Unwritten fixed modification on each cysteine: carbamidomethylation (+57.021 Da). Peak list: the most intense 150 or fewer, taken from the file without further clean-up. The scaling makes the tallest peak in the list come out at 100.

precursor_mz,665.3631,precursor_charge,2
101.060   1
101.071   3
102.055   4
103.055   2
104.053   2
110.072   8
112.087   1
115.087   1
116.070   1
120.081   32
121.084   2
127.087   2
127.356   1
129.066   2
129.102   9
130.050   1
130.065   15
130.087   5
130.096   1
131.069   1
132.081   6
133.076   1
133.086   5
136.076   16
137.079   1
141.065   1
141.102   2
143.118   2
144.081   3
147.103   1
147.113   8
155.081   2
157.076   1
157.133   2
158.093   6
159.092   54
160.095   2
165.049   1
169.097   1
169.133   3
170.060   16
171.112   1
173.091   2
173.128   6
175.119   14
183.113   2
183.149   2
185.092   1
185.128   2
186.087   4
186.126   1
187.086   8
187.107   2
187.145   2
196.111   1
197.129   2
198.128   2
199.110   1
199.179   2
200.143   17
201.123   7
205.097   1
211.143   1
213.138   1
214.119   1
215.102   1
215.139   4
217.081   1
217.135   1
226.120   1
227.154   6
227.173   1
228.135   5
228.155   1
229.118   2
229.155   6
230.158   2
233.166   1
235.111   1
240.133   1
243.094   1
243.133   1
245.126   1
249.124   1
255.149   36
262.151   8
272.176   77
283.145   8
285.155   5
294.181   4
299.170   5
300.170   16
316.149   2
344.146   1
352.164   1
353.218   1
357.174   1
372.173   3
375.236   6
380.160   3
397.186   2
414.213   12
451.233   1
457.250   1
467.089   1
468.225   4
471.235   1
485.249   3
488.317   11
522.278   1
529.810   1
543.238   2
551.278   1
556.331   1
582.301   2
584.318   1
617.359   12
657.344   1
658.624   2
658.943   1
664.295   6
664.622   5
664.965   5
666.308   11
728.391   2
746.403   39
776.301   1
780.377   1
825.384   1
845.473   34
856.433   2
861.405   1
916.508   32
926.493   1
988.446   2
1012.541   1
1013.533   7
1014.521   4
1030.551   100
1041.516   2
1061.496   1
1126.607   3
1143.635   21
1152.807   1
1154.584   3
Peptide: WLNAVEELLSR
Confidence in the match: 0.99
Modified residues: none
Elemental formula: C60H96N16O18
Monoisotopic mass: 1328.7089 Da
Mass error: +2.1 ppm
Matched intensity: 60%
Bond coverage: 10 of 10
Source protein: Utrophin isoform X1 (utrn, A0AC58INB8)
Organism: Danio rerio
Precursor neutral mass: 1328.712 Da
Residues whose order the peaks leave open: none
Fragment assignments: y1 (175.119), y2 (262.151), y3 (375.236), y4 (488.317), y5 (617.359), y6 (746.403), y7 (845.473), y8 (916.508), y9 (1030.551), y10 (1143.635), b2 (300.170), b3 (414.213), b4 (485.249), b5 (584.318), y1-17 (158.093), y2-17 (245.126), y6-18 (728.391), y9-18 (1012.541), y9-17 (1013.533), y10-17 (1126.607), b3-17 (397.186), b4-17 (468.225), b7-17 (825.384), a2 (272.176), internal AV-28 (143.118), internal AV (171.112), internal LS-28 (173.128), internal LS-18 (183.113), internal NA (186.087), internal LL-28 (199.179), internal LS (201.123), internal EL-28 (215.139), internal LL (227.173), internal LN (228.135), internal VE (229.118), internal EL (243.133), internal NAV (285.155), internal LNA (299.170), internal EEL (372.173), imm E (102.055), imm R-17 (112.087), imm W (159.092), imm W M+1 (160.095)

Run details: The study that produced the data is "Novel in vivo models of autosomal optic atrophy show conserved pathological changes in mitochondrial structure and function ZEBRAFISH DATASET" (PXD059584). The analysed material came from Danio rerio. Conditions of this sample: material: larval heads. Cleavage enzyme: trypsin. Measurements were performed with Q Exactive as the instrument. Charge deconvolution was applied to those fragments whose charge was readable.